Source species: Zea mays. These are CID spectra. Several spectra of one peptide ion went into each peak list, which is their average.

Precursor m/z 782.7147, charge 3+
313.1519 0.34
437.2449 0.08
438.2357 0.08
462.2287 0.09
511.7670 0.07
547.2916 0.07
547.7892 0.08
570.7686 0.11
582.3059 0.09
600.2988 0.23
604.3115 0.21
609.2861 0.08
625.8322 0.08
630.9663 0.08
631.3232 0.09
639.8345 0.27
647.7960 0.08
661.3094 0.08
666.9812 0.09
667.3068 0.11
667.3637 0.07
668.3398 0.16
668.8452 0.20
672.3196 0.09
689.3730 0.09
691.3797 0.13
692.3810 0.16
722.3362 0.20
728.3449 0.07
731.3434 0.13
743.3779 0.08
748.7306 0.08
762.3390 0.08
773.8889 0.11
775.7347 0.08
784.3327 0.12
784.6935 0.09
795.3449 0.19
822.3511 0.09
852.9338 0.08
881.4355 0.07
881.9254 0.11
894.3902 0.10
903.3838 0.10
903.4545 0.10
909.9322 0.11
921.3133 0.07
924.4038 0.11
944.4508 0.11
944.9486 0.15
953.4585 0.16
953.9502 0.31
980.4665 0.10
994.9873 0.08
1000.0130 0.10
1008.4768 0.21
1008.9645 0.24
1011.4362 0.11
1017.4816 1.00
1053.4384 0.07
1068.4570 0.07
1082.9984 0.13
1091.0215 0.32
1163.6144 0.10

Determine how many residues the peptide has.
Residues: 23.

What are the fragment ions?
313.1519 y2 +FF, 1011.4362 y9, 1068.4570 y10 +G, 438.2357 b4, 691.3797 b7 +PGV, 511.7670 b10^2 +LSM, 547.2916 b11^2 +A, 604.3115 b12^2 +N, 639.8345 b13^2 +A, 668.3398 b14^2 +G, 773.8889 b16^2 +PN, 881.4355 b18^2 +TN, 909.9322 b19^2 +G, 953.4585 b20^2 +S, 1017.4816 b21^2 +Q, 1091.0215 b22^2 +F, 437.2449 b9-H2O^2, 631.3232 b13-NH3^2, 944.4508 b20-H2O^2, 944.9486 b20-NH3^2, 1008.4768 b21-H2O^2, 1008.9645 b21-NH3^2, 547.7892 b11^2 M+1, 668.8452 b14^2 M+1, 881.9254 b18^2 M+1, 953.9502 b20^2 M+1

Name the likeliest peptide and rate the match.
KHTAPGVLSMANAGPNTNGSQFF
Reliability: near certain

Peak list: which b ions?
b4, b7, b10, b11, b12, b13, b14, b16, b18, b19, b20, b21 and b22.

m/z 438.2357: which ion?
At m/z 438.2357 the ion is b4, which denotes the first 4 residues (KHTA), charge 1+.

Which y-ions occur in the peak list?
y2, y9 and y10.